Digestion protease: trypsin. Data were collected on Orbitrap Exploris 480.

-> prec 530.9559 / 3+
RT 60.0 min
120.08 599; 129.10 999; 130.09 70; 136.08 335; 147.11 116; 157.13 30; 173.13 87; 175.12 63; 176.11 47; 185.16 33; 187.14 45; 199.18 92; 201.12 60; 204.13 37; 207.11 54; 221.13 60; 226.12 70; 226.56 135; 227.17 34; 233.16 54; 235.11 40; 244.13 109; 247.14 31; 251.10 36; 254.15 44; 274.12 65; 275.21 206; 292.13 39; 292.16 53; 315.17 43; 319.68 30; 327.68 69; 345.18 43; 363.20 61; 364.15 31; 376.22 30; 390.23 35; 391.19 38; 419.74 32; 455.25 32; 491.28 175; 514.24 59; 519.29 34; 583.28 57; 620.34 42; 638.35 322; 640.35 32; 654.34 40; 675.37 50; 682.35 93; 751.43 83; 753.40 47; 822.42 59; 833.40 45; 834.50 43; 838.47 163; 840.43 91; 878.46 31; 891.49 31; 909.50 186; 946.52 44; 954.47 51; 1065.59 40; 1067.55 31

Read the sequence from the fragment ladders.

In neutral form, the 3+ precursor at m/z 530.9559 has a mass of 1589.846 Da.

y ladder from the C-terminus, baseline water + proton = 19.018:
y1 147.11: +128.09 = K
y2 275.21: +128.10 = K
y3 390.23: +115.02 = D
y4 491.28: +101.05 = T
y5 638.35: +147.07 = F
y6 751.43: +113.08 = L/I
y7 838.47: +87.04 = S
y8 909.50: +71.03 = A
y? 1065.59: +156.09 = a gap that fits R, or G + V (order open)
Gap between the last y ion and the whole peptide (MH+): 525.26 = a gap that this step does not resolve

b ions: N-terminus first, starting mass one proton (1.007):
b2 292.16: +291.15 = a gap that fits K + Y (order open)
b? 583.28: +291.12 = a gap that fits Q + Y (order open)
b? 682.35: +99.07 = V
b? 753.40: +71.05 = A

b 292.16 plus y 1065.59 differs from the neutral mass plus two protons by 234.11 = a gap that fits A + Y, or F + S, or H + P (order open)
b 583.28 plus y 1065.59 differs from the neutral mass plus two protons by 57.01 = G

These steps get as far as {291.15}{234.11}GVASLFTDKK, leaving the gaps open. I and L are not distinguished.

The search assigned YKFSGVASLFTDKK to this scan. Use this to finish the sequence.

291.15: YK, 291.158 by calculation
234.11: FS, 234.100 by calculation
Peptide mass: 1589.845 Da (calculated).

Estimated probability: 99%
Annotated peaks: 120.08 [imm(F)], 129.10 [y1-H2O], 130.09 [y1-NH3], 136.08 [imm(Y)], 147.11 [y1], 173.13 [int. SL-CO], 201.12 [int. SL], 207.11 [int. FS-CO], 235.11 [int. FS], 244.13 [int. DK], 274.12 [int. FSG-H2O], 275.21 [y2], 292.13 [int. FSG], 292.16 [b2], 315.17 [int. SGVA], 319.68 [y5 2+], 345.18 [int. TDK], 363.20 [int. KFS], 364.15 [int. FTD], 376.22 [y6 2+], 390.23 [y3], 391.19 [int. FSGV], 419.74 [y7 2+], 455.25 [y8 2+], 491.28 [y4], 583.28 [b5], 620.34 [y5-H2O], 638.35 [y5], 682.35 [b6], 751.43 [y6], 753.40 [b7], 822.42 [b8-H2O], 838.47 [y7], 891.49 [y8-H2O], 909.50 [y8], 1065.59 [y10]